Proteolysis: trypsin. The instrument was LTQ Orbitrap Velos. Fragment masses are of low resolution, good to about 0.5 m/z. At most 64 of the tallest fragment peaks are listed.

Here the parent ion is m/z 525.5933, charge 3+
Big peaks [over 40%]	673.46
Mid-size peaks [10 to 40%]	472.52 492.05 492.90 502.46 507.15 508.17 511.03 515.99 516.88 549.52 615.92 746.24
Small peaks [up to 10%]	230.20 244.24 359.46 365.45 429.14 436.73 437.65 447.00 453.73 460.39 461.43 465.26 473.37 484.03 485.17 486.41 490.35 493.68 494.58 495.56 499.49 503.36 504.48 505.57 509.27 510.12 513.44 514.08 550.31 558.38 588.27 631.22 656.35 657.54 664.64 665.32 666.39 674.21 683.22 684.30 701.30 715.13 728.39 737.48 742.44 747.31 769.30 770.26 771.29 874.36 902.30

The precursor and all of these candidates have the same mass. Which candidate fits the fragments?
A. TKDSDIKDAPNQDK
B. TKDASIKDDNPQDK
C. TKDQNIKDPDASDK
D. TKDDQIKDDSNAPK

Option: D; peptide: TKDDQIKDDSNAPK. Compare the matched b and y ions: 7 for A, 8 for B, 10 for C and 19 for D.

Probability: 99%
Peak identities: y2 (244.24) | y4 (429.14) | y5 (515.99) | y6 (631.22) | y7 (746.24) | y8 (874.36) | y8^2 (437.65) | y10^2 (558.38) | y11^2 (615.92) | y12^2 (673.46) | y13^2 (737.48) | y13^3 (492.05) | b2 (230.20) | b5 (588.27) | b6 (701.30) | b8^2 (472.52) | b12^2 (666.39) | b6-NH3 (684.30) | y5 13C (516.88) | y7 13C (747.31)